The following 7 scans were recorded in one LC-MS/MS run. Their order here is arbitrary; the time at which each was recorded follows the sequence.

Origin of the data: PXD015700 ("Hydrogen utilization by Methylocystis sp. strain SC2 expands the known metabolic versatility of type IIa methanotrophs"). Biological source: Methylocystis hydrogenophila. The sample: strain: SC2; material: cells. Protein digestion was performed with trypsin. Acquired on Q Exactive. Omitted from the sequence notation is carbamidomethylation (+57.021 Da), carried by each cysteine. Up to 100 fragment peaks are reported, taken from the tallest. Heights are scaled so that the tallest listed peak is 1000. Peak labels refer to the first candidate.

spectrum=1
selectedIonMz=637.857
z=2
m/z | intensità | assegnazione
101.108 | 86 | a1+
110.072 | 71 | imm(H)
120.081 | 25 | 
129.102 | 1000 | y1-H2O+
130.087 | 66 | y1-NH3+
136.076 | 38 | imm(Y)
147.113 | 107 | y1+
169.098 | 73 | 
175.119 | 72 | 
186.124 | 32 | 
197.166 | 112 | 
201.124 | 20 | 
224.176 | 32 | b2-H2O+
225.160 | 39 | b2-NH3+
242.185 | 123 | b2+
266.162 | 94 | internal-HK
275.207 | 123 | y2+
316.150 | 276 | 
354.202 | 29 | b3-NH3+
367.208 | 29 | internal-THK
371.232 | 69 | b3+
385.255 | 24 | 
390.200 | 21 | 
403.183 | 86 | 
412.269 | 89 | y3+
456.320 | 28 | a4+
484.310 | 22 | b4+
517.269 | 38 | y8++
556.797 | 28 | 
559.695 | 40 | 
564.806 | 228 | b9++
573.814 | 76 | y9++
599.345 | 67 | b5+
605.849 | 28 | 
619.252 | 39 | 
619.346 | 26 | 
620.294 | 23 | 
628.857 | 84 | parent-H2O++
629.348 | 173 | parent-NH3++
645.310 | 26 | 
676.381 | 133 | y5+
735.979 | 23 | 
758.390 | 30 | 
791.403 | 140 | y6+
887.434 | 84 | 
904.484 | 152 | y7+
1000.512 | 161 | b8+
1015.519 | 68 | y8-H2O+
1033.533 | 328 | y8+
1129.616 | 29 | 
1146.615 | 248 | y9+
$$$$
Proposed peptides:
1) KLEIDYTHKK	0.99
Elution time: 20.6 minutes

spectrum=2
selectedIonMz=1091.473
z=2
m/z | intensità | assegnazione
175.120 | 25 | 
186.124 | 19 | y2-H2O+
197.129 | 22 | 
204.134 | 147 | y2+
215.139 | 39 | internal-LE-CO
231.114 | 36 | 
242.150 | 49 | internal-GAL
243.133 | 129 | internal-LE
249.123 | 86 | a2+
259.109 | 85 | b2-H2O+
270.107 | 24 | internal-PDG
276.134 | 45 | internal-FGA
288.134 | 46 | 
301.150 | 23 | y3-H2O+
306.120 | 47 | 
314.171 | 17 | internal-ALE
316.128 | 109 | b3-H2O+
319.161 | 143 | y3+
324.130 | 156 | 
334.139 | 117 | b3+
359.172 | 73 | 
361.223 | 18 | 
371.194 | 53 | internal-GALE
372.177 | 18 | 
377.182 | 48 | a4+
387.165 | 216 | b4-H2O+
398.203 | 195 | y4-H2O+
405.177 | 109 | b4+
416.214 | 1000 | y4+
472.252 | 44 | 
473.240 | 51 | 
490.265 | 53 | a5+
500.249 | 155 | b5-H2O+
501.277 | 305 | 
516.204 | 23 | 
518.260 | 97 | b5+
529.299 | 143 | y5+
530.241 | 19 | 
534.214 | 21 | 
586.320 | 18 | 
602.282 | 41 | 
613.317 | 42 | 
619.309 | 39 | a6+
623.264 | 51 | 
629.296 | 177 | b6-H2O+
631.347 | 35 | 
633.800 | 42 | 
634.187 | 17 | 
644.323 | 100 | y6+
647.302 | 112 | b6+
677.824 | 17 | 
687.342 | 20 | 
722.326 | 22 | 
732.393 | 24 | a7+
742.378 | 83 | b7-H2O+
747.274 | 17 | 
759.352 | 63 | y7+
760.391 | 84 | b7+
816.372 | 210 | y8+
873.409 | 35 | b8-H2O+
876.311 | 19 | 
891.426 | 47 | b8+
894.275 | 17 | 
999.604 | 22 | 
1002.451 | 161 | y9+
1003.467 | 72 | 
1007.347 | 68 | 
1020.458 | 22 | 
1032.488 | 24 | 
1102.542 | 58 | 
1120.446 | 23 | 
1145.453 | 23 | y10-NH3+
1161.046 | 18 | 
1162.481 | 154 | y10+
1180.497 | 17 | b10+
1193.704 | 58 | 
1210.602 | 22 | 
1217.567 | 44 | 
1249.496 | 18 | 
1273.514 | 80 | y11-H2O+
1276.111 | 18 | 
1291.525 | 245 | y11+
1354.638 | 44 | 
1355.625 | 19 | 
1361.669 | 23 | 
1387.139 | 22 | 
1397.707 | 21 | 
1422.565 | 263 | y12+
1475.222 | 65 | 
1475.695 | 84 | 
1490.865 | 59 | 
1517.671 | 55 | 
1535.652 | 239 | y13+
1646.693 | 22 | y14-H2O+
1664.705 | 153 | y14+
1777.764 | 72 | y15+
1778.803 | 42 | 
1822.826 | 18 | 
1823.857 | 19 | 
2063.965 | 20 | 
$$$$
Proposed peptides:
1) EFGALELMECWGDDLPDGK	0.99
Probably co-isolated: DAHPMAVMVASVGALSAFYHDSTNIADPTQR, 3+, precursor 1091.52. Ions: 175.120 y1+ | 324.130 b3+ | 501.277 y4+ | 623.264 b6+ | 687.342 y6+ | 722.326 b7+ | 1102.542 y10+ | 1217.567 y11+ | 1354.638 y12+ | 1822.826 y16+ | 2063.965 y19+
Elution time: 116.2 minutes

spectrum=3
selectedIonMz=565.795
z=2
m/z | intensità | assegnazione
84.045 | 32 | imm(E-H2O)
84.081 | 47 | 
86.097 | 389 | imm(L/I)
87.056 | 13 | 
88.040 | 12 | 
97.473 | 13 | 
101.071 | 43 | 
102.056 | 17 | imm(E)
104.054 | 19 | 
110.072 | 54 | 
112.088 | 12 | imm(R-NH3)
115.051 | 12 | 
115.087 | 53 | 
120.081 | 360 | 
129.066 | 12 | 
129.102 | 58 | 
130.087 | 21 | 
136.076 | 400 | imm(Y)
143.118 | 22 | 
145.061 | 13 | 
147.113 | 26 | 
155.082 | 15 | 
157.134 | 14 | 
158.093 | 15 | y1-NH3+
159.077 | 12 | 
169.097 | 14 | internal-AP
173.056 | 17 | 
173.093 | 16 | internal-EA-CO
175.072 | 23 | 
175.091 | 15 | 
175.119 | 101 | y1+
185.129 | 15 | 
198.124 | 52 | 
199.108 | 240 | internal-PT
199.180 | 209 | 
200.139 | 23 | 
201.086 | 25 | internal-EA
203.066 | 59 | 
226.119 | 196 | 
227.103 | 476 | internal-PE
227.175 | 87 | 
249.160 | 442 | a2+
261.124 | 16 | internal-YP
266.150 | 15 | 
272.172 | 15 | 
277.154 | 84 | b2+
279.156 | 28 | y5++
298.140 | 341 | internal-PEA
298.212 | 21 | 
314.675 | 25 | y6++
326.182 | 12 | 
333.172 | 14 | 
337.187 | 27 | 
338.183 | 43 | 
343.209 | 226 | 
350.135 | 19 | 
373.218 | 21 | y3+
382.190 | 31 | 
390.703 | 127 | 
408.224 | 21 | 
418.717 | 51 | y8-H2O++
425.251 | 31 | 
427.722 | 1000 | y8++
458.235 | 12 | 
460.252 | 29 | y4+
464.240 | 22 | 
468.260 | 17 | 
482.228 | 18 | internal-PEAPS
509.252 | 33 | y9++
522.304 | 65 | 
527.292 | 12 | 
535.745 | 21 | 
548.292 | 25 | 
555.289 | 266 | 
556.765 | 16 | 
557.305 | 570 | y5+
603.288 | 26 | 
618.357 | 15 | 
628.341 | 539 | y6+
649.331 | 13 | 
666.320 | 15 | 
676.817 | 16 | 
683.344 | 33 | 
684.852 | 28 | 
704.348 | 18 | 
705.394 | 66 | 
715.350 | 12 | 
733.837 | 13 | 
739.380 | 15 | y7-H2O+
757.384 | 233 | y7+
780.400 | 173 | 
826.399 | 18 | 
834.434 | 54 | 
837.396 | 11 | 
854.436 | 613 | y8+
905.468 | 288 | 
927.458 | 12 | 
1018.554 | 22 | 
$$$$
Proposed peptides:
1) LYPEAPSPTR	0.99
Elution time: 37.1 minutes

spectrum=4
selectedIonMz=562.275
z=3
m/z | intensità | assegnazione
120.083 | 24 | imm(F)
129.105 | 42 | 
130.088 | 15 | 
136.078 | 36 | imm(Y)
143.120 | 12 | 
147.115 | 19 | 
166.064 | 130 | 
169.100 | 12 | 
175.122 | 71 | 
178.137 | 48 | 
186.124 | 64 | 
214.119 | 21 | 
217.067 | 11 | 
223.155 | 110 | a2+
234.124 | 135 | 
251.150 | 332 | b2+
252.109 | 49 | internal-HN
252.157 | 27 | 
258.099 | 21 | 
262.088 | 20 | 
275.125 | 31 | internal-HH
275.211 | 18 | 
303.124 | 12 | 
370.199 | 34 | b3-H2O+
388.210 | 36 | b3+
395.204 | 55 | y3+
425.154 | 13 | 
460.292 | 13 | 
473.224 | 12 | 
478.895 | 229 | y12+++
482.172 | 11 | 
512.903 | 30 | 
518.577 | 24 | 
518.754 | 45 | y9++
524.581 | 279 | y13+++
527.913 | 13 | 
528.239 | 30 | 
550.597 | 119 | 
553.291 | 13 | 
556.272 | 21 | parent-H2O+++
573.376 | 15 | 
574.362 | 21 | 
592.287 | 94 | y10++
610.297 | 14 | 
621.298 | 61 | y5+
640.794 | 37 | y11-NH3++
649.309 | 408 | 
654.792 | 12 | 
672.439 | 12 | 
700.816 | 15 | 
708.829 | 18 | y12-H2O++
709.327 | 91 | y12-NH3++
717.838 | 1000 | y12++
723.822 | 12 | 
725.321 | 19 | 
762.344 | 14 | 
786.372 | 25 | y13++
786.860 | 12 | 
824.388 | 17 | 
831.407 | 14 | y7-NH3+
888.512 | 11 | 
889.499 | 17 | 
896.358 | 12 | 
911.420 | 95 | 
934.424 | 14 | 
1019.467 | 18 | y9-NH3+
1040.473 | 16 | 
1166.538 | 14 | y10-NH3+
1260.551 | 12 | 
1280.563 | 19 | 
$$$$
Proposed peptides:
1) LHHNFGMARPEGYR	0.99
Elution time: 28.2 minutes

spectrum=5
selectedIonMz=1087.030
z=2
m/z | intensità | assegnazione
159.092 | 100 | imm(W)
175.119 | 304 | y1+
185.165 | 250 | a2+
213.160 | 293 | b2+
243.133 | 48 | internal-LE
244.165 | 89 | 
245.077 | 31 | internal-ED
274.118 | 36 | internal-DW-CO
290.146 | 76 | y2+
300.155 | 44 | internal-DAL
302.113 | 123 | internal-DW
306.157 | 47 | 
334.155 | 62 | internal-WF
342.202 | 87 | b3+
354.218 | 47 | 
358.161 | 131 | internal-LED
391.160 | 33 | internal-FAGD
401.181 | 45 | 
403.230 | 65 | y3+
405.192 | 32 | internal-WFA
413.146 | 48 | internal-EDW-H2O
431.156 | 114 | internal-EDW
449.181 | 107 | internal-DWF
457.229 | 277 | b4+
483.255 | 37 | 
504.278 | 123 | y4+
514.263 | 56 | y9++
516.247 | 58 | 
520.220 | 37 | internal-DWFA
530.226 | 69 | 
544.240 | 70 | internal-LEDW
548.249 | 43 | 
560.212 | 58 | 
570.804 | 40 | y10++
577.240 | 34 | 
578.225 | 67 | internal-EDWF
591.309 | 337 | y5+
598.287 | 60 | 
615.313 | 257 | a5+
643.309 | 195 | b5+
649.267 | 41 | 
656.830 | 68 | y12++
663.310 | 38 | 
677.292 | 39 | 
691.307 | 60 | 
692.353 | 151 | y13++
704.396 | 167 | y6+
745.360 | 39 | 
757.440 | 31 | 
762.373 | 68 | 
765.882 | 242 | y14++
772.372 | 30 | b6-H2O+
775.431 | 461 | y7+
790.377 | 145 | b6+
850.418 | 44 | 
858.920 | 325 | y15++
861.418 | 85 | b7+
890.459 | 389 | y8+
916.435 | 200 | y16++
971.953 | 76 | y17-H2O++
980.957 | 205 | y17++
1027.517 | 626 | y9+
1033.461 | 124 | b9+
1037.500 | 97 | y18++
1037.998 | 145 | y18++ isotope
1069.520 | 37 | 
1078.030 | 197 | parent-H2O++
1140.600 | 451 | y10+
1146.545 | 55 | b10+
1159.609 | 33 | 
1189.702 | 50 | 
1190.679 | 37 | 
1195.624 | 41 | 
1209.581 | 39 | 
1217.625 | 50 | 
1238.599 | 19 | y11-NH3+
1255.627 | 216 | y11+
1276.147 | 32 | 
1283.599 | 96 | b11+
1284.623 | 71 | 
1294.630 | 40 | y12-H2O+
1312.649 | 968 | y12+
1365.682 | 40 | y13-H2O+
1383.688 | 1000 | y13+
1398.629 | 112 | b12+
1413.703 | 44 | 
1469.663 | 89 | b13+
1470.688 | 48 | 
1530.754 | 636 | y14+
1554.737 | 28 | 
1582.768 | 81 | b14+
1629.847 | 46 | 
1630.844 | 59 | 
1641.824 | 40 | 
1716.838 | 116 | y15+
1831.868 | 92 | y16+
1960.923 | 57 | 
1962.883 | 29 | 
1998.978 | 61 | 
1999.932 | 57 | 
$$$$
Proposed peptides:
1) VLEDWFAGDIHDALSTLDR	0.99
Elution time: 113.6 minutes

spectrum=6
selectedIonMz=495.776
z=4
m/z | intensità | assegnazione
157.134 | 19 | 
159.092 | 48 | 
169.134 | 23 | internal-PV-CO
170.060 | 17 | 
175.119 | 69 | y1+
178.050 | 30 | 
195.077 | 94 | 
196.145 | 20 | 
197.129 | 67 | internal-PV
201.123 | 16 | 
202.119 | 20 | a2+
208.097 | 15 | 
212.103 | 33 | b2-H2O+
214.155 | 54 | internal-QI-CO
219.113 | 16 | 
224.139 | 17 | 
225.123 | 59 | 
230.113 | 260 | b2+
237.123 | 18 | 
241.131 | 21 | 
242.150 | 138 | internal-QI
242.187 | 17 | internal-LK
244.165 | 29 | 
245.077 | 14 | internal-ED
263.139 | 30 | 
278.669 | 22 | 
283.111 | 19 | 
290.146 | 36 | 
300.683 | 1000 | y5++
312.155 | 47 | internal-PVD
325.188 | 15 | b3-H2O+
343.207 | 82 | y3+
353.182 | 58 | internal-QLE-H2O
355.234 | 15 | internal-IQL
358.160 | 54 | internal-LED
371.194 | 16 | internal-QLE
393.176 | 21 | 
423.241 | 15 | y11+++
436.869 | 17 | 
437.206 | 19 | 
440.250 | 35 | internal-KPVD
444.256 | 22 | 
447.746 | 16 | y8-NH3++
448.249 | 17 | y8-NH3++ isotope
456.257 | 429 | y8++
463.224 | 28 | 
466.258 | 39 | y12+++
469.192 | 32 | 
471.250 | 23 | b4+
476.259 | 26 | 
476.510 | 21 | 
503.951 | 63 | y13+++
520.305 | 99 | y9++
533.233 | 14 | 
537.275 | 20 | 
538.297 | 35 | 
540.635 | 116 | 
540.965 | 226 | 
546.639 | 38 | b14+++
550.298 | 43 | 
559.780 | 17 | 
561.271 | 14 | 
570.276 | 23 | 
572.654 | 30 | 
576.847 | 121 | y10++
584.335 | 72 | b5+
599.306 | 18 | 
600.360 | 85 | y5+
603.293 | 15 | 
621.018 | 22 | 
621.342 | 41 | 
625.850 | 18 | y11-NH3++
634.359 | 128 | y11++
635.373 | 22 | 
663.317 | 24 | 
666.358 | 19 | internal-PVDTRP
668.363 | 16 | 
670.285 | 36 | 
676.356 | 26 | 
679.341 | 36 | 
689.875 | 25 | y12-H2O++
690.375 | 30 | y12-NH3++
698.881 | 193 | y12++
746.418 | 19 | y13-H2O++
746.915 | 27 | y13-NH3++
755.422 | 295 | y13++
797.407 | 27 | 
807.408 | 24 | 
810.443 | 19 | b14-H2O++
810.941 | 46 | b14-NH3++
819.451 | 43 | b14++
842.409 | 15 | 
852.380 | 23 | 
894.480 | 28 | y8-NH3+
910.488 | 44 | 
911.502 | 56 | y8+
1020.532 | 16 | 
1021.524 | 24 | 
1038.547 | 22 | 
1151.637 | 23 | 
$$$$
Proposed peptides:
1) TQIQLEDLKPVDTRPAR	0.99
Elution time: 54.0 minutes

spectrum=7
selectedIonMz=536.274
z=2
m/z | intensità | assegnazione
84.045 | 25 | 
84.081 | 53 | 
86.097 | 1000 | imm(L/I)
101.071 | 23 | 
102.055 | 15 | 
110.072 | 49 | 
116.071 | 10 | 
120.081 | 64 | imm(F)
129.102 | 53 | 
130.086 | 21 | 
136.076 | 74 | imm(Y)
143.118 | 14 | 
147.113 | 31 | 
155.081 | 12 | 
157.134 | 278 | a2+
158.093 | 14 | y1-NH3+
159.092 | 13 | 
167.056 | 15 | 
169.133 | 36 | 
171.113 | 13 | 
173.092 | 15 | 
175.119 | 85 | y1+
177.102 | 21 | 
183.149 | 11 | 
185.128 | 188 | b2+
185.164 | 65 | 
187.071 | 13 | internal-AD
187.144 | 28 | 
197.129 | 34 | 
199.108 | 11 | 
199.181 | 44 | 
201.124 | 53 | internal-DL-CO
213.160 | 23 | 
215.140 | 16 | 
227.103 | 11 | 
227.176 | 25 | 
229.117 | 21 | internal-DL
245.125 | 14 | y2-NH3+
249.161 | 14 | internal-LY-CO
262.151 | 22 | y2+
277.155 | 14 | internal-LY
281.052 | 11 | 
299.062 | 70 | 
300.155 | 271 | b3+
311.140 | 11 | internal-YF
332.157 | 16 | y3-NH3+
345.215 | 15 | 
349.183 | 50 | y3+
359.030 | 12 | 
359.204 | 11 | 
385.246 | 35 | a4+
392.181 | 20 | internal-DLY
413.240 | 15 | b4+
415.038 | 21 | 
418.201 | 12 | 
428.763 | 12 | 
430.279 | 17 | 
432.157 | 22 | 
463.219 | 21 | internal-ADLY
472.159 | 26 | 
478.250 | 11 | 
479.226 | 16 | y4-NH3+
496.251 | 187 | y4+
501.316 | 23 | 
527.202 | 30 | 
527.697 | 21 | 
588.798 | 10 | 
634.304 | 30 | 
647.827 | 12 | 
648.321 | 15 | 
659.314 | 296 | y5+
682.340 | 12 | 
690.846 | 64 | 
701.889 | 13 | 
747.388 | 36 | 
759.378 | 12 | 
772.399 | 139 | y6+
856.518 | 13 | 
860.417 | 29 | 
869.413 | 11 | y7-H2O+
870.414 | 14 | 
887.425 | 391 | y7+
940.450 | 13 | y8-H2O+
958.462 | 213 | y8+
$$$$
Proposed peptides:
1) IADLYFSSR	0.99
Elution time: 58.7 minutes